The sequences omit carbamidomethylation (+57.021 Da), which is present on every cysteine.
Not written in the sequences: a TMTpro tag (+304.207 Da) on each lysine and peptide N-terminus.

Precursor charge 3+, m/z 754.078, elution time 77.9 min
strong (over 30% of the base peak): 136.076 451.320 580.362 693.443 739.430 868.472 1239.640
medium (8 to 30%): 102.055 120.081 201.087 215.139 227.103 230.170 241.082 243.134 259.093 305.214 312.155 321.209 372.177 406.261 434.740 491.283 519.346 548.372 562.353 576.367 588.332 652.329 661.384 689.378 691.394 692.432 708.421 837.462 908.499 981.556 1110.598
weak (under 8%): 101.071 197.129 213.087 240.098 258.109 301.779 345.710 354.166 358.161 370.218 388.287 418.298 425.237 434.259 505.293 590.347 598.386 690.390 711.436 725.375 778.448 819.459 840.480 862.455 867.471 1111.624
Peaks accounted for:
451.320  y1
580.362  y2
708.421  y3
837.462  y4
908.499  y5
406.261  b1
519.346  b2
576.367  b3
739.430  b4
868.472  b5
981.556  b6
1110.598  b7
1239.640  b8
562.353  y2-H2O
691.394  y3-NH3
345.710  y3-H2O^2+
819.459  y4-H2O
548.372  a3
711.436  a4
840.480  a5
201.087  int AE
215.139  int EL-CO
240.098  int EQ-H2O
241.082  int EE-H2O
243.134  int EL
258.109  int EQ
259.093  int EE
354.166  int ELE-H2O
372.177  int ELE
101.071  imm. Q
102.055  imm. E
136.076  imm. Y
305.214  cleaved tag
Best match: TLGYELEEIAEQEK (prob. 99%)
Molecular formula: C88[13C]14H164N18[15N]4O34
Backbone bonds with an ion: 13 of 13
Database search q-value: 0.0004
Order taken from the database: none

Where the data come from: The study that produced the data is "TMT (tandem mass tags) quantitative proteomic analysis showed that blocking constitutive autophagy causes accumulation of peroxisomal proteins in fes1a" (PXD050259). The origin of the sample is Arabidopsis thaliana. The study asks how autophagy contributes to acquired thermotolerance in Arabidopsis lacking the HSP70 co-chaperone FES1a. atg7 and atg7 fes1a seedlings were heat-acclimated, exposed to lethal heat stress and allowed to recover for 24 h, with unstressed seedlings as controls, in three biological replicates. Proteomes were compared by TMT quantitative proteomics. Experimental condition: material: seedlings; medium: MS solid medium. Proteolysis: trypsin. Instrument: Q Exactive HF; fragmentation: HCD.